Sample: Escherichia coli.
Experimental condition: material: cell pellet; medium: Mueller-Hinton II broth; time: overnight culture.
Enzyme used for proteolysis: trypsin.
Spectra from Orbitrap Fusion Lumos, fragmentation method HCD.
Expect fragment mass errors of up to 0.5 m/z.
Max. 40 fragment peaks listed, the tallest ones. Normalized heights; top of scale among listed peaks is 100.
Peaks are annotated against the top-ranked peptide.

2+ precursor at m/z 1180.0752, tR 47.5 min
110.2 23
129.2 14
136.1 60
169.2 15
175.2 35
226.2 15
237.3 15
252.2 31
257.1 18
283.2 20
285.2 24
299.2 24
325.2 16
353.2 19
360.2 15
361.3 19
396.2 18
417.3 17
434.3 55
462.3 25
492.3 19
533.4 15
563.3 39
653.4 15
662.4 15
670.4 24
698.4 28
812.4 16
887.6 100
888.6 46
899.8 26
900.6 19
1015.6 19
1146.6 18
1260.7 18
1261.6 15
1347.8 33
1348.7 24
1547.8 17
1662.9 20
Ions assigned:
y1 +R 175.2
y2 +W 361.3
y3 +M 492.3
y4 +A 563.3
y5 +V 662.4
y7 +PQ 887.6
y8 +Q 1015.6
y9 +M 1146.6
y10 +N 1260.7
y11 +S 1347.8
y13 +SL 1547.8
b2 +AG 129.2
b4 +LG 299.2
b5 +Y 462.3
b7 +VH 698.4
b8 +N 812.4
a5 434.3
a6 533.4
a7 670.4
immonium H 110.2
immonium Y 136.1
y7 iso1 888.6
y10 iso1 1261.6
y11 iso1 1348.7
Call: AGLGYVHNSLSNMQPQVAMWR
Assignment confidence: 0.99
Mods: none | Formula: C103H159N31O29S2 | Precursor mass error: -0.1 ppm | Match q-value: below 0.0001 | Source protein: Outer membrane protein assembly factor BamA (bamA, P0A942) | Residues: 527-547 | Taxon: Escherichia coli